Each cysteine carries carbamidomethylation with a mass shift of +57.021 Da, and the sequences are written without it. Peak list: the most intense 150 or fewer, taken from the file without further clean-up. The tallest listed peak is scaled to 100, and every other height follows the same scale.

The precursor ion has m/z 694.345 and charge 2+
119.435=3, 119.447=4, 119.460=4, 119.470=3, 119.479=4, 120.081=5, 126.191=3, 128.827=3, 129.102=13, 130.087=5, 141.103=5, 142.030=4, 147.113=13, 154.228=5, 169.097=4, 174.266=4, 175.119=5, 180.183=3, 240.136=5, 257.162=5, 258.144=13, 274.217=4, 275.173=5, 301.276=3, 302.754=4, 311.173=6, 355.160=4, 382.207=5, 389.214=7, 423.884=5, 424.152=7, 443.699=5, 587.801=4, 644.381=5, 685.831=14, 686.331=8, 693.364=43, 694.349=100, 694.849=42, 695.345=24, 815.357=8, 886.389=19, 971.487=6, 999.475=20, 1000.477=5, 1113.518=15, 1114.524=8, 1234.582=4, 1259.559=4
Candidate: VDRDAEEALNQK
Est. probability: 90%
Mods: none
Elemental formula: C56H94N18O23
Theoretical neutral mass: 1386.6739 Da
Matched intensity: 67%
Cleavages seen: 5 of 11
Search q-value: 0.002
Fragment annotation:
147.113: y1
275.173: y2
389.214: y3
815.357: b7
886.389: b8
443.699: b8 2+
999.475: b9
1113.518: b10
129.102: y1-H2O
130.087: y1-NH3
257.162: y2-H2O
258.144: y2-NH3
971.487: a9
685.831: parent-NH3 2+
694.349: parent 2+
686.331: parent-NH3 2+ isotope
694.849: parent 2+ isotope
695.345: parent 2+ 2nd isotope
1000.477: b9 isotope
1114.524: b10 isotope

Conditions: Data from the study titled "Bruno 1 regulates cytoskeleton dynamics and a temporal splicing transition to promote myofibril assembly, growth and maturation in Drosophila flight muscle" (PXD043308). Sample source (organism): Drosophila melanogaster. Experimental condition: material: flight muscle. For digestion, trypsin was used. Fragmentation by HCD; spectra measured on Q Exactive HF.